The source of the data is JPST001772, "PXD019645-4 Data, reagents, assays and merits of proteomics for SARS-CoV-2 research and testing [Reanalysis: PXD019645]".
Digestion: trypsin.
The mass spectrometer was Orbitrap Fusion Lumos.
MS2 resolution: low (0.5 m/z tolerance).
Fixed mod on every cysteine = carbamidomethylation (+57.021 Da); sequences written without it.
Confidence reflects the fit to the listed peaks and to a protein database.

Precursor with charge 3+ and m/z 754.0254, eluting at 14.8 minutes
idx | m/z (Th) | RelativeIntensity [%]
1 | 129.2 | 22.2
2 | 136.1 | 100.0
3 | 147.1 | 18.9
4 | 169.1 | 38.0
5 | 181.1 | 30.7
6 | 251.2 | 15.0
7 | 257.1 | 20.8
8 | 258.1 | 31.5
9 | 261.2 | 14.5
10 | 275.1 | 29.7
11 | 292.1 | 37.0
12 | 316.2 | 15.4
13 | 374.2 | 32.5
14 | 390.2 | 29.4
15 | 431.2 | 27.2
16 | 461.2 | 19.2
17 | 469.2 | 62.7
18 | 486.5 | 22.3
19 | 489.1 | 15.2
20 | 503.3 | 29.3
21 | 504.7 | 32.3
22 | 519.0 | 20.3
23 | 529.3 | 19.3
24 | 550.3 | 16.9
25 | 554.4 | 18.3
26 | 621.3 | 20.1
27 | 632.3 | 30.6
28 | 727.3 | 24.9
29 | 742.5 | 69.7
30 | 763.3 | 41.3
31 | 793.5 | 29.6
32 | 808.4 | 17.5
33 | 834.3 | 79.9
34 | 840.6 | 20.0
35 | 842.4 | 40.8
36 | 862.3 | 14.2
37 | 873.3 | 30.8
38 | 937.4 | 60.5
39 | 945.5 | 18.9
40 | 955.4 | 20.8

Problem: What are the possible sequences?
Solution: IM(ox)DRFEEVVYQAMEEVQK
Chance of being right: 99%
Alternatives: none

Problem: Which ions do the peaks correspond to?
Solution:
136.1 Imm-Y
147.1 y1
257.1 y2-H2O
261.2 b2
275.1 y2
374.2 y3
469.2 b7^2
503.3 y4
519.0 b8^2
554.4 y9-H2O^2
632.3 y5
727.3 y12^2
763.3 y6
808.4 b6
834.3 y7
937.4 b7
945.5 y8-NH3